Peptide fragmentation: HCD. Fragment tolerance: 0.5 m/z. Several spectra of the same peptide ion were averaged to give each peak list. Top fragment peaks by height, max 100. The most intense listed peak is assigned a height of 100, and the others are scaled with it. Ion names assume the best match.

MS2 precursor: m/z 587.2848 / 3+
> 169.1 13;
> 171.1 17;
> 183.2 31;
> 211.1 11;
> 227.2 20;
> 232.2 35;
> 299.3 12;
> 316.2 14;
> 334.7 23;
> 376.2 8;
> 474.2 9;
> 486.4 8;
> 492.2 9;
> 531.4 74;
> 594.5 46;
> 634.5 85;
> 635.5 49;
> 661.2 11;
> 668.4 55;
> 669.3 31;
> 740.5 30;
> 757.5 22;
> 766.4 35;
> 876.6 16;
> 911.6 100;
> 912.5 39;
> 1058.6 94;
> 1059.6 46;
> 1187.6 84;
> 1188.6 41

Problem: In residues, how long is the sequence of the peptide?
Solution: The peptide is 16 residues long.

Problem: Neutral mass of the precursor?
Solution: In daltons, 1758.833, from (m/z − 1.00728) × 3.

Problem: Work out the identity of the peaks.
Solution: b2-H2O+ 211.1; y2+ 232.2; y5++ 334.7; b5+ 474.2; y13-H2O+++ 486.4; y13+++ 492.2; y4+ 531.4; y10++ 594.5; y5+ 668.4; y5+ iso1 669.3; y14-H2O++ 757.5; y14++ 766.4; y8+ 911.6; y8+ iso1 912.5; y9+ 1058.6; y9+ iso1 1059.6; y10+ 1187.6; y10+ iso1 1188.6

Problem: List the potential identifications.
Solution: DIGTSVEFGDAHWLGR [0.99]

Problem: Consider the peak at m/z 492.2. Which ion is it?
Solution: That peak, m/z 492.2, is y13+++: the last 13 residues (TSVEFGDAHWLGR), charge 3+.

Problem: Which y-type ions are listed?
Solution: y2, y4, y5, y8, y9, y10, y13 and y14.

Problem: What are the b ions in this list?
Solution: b5.